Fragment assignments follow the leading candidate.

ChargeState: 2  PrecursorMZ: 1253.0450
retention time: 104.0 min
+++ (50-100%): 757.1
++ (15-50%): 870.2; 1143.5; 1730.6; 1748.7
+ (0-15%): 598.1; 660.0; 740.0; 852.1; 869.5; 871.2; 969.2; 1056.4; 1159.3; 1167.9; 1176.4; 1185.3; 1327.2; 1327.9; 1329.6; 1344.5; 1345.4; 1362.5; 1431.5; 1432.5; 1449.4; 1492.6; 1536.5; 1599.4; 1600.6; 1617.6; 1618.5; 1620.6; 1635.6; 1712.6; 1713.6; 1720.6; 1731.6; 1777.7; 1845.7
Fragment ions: y6 at 757.1 | b15 at 1748.7 | y7 at 870.2 | y10 at 1143.5 | b15-H2O at 1730.6 | b14-H2O at 1617.6 | b14 at 1635.6 | y9 at 1056.4 | y12 at 1329.6 | b11 at 1362.5 | b9-NH3 at 1159.3 | b11-H2O at 1344.5 | b12 at 1449.4 | y15 at 1777.7 | y19++ at 1167.9 | y8 at 969.2 | b9 at 1176.4 | y13 at 1492.6 | b12-H2O at 1431.5 | b16 at 1845.7 | y7 M+1 at 871.2 | b13 at 1536.5
Best candidate: AVQNSC[Nethylmaleimide]GC[Nethylmaleimide]YSVSSVLPGC[Nethylmaleimide]AER (prob. 99%)
Modified residues: N-ethylmaleimide on C6, N-ethylmaleimide on C8 and N-ethylmaleimide on C18
Theoretical neutral mass: 2504.0770 Da
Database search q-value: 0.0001
Observed mass: 2504.075 Da
Stretches of unproven order: A1-V2, Q3-C6, G7-C8, S10-V11, G17-R21

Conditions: Proteins were subjected to digestion with trypsin. Recorded with CID fragmentation (instrument: Orbitrap Fusion Lumos). The fragment scans are low resolution (about ±0.5 m/z).